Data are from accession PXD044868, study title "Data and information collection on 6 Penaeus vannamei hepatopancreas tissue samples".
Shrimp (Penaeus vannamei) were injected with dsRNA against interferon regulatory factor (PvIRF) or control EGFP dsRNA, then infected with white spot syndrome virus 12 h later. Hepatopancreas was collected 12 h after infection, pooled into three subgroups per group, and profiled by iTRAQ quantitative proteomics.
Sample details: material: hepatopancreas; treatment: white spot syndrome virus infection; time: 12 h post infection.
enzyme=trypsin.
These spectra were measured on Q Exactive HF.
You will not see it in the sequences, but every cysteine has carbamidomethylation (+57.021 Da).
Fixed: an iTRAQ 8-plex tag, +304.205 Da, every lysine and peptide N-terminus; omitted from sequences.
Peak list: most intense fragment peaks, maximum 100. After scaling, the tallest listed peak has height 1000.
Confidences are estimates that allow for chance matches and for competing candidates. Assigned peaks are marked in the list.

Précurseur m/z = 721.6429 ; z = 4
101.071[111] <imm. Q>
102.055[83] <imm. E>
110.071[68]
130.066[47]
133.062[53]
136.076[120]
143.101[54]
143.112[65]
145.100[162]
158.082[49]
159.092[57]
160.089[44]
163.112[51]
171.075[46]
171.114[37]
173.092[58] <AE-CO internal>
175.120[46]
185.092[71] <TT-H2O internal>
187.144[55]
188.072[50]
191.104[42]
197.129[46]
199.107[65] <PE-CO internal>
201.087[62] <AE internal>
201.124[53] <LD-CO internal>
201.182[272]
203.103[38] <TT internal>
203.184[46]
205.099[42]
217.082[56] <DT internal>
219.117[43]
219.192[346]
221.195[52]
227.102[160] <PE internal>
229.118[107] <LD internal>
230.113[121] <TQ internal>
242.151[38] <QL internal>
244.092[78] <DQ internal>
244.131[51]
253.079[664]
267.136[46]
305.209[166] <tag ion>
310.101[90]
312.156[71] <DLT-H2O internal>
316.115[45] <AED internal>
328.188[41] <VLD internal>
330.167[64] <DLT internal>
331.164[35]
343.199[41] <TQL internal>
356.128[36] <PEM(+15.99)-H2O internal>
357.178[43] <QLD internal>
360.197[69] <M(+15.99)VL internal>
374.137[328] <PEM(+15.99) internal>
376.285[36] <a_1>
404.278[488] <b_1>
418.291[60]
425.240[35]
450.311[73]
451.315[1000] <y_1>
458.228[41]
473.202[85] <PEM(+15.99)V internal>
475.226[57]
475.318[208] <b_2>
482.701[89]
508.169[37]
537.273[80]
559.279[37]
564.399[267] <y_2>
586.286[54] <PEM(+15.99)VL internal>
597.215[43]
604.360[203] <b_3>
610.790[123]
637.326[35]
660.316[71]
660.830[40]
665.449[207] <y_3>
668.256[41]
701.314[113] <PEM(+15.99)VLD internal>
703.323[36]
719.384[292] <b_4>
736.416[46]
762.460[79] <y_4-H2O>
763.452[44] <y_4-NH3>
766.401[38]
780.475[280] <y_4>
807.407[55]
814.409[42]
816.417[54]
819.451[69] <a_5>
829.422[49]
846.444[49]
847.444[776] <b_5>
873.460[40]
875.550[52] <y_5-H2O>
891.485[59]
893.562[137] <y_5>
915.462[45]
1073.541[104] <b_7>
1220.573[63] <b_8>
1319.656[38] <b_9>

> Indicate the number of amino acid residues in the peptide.
It contains 20 residues.

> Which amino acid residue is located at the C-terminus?
Lysine, written K.

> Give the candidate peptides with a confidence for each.
VAEDQPEM(+15.99)VLDLTTQLDTLK 99%

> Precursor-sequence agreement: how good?
Calc. m/z 721.6425, error +0.6 ppm.

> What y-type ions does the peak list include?
y1, y2, y3, y4 and y5.